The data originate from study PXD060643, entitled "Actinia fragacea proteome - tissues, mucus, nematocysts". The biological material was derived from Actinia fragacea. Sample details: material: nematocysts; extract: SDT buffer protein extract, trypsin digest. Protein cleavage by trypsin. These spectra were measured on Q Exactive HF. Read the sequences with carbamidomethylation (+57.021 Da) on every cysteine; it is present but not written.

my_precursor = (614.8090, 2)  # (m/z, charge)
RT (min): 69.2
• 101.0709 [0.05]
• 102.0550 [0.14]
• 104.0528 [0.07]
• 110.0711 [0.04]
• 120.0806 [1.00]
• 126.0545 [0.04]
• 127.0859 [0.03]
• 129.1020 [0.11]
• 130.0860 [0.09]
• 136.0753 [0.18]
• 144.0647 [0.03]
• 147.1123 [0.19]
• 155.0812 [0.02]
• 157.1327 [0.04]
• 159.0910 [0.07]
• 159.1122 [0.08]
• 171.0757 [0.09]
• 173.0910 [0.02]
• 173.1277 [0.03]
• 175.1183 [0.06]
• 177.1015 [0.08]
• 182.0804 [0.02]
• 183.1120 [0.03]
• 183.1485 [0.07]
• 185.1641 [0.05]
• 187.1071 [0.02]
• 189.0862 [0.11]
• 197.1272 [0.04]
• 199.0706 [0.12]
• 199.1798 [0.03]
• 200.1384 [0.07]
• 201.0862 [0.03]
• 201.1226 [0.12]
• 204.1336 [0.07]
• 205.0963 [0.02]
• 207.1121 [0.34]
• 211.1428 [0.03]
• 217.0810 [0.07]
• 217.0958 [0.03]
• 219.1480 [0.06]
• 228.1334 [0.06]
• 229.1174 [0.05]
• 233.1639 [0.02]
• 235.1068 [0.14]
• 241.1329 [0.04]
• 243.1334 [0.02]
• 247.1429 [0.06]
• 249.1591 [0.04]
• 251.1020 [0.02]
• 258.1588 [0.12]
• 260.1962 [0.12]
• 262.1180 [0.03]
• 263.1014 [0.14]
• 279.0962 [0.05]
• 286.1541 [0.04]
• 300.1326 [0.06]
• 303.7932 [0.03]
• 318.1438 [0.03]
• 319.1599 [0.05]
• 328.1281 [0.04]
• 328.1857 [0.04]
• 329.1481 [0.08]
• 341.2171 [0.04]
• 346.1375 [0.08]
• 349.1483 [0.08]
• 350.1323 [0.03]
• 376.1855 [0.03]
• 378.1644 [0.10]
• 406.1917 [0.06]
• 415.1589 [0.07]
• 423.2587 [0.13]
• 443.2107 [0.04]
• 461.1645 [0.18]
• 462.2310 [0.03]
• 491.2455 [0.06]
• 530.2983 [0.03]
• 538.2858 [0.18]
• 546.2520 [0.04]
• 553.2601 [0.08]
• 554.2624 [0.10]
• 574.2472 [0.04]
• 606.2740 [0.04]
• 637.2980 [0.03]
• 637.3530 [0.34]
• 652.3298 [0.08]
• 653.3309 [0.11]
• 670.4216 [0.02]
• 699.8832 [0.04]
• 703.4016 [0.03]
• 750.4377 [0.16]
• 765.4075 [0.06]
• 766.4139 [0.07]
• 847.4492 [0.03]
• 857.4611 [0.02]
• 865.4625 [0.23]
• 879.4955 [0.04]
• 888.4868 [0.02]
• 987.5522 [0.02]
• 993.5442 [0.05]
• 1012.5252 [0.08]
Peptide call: ESFDIVDYIK (almost certain, 99%)
Calculated monoisotopic mass: 1227.6023 Da
Precursor mass error: +0.9 ppm
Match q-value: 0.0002
Source protein: Sacsin-like (LOC116289360, A0A6P8HAD1)
Protein positions: 2294-2303
Precursor neutral mass: 1227.603 Da
Annotated peaks:
147.1123: y1
260.1962: y2
423.2587: y3
538.2858: y4
637.3530: y5
750.4377: y6
865.4625: y7
1012.5252: y8
217.0810: b2
129.1020: y1-H2O
130.0860: y1-NH3
847.4492: y7-H2O
199.0706: b2-H2O
346.1375: b3-H2O
461.1645: b4-H2O
574.2472: b5-H2O
102.0550: a1
189.0862: a2
201.1226: internal DI-CO
207.1121: internal SF-CO
217.0958: internal SF-H2O
229.1174: internal DI
235.1068: internal SF
251.1020: internal DY-CO
263.1014: internal FD
279.0962: internal DY
328.1857: internal DIV
350.1323: internal SFD
376.1855: internal FDI
378.1644: internal VDY
443.2107: internal DIVD
491.2455: internal IVDY
120.0806: imm. F
136.0753: imm. Y